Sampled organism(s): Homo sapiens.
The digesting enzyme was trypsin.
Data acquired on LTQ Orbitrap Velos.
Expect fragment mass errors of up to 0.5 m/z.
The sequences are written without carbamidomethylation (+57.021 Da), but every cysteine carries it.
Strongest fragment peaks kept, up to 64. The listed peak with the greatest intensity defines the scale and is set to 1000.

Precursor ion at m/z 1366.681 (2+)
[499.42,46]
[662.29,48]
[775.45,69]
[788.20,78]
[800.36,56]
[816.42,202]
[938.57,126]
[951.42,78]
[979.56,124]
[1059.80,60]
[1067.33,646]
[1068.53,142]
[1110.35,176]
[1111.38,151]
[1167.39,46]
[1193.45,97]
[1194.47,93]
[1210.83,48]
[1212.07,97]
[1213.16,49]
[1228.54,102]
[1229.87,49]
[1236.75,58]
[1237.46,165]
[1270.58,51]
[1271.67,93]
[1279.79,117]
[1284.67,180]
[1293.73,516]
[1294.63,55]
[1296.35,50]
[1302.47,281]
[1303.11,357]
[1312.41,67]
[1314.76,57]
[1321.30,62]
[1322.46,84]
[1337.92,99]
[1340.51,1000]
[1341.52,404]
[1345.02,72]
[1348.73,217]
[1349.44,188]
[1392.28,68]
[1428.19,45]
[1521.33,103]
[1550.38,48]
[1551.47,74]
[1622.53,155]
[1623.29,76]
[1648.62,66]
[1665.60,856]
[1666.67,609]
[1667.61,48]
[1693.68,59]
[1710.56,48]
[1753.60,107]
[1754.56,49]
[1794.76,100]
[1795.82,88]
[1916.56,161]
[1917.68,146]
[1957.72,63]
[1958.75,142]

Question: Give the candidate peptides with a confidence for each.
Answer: KRGFEVVYMTEPIDEYCVQQLK 0.99

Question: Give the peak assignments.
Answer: 1340.51 [b11+], 1665.60 [b14+], 1067.33 [y8+], 1666.67 [b14+ isotope], 1293.73 [b21++ or y21-H2O++], 1341.52 [b11+ isotope], 1303.11 [y21++], 816.42 [b7+], 1110.35 [b9+], 1916.56 [y15+], 1622.53 [y13+], 1111.38 [b9+ isotope], 1917.68 [y15+ isotope], 938.57 [y7+], 979.56 [b8+ or b16++], 1753.60 [y14+], 1521.33 [y12+], 1794.76 [b15+], 1193.45 [b10-H2O+], 1795.82 [b15+ isotope], 1322.46 [b11-H2O+], 951.42 [a8+], 788.20 [a7+], 775.45 [y6+], 1312.41 [a11+], 1648.62 [b14-NH3+], 1957.72 [b16+], 1754.56 [y14+ isotope], 1550.38 [b13+]

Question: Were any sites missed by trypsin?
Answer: 2 in total, after K1 and R2.